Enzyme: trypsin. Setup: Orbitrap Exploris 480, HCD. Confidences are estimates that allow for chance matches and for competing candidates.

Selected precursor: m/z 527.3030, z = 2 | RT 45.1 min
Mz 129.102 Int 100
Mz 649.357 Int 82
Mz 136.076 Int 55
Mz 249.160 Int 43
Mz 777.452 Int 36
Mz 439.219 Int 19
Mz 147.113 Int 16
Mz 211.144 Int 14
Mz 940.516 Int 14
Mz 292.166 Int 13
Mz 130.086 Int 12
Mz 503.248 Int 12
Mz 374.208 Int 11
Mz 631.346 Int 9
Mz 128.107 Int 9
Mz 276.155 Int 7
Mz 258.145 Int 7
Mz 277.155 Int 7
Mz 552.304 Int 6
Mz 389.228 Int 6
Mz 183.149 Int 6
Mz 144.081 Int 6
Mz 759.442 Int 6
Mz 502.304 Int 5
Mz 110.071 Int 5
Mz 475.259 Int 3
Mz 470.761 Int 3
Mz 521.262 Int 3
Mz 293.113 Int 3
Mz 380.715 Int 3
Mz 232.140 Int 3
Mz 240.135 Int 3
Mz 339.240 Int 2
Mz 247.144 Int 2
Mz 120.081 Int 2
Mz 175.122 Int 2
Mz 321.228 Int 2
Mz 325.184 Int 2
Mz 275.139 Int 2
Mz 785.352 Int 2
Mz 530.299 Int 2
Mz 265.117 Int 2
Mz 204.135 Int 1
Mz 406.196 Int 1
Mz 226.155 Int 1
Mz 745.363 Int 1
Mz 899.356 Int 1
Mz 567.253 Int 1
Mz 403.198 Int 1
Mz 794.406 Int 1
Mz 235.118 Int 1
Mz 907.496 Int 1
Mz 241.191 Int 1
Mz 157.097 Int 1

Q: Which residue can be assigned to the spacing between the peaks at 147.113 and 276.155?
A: The interval measures 129.042 and matches glutamate (E), residue mass 129.043.

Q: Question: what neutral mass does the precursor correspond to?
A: Mass (neutral) 1052.591 Da, computed as (m/z − 1.00728) × 2.

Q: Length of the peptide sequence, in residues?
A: Peptide length = 8 residues.

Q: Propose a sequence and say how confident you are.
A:
1. LYKPLYEK | 99%

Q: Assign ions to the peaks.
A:
* 129.102 = y1-H2O
* 130.086 = y1-NH3
* 136.076 = imm(Y)
* 147.113 = y1
* 183.149 = internal PL-CO
* 211.144 = internal PL
* 226.155 = internal KP
* 249.160 = a2
* 258.145 = y2-H2O
* 265.117 = internal YE-CO
* 276.155 = y2
* 277.155 = b2
* 292.166 = internal YK
* 293.113 = internal YE
* 325.184 = y5^2
* 339.240 = internal KPL
* 374.208 = internal PLY
* 380.715 = y6-NH3^2
* 389.228 = y6^2
* 406.196 = internal LYE
* 439.219 = y3
* 470.761 = y7^2
* 502.304 = b4
* 503.248 = internal PLYE
* 552.304 = y4
* 631.346 = y5-H2O
* 649.357 = y5
* 759.442 = y6-H2O
* 777.452 = y6
* 907.496 = b7
* 940.516 = y7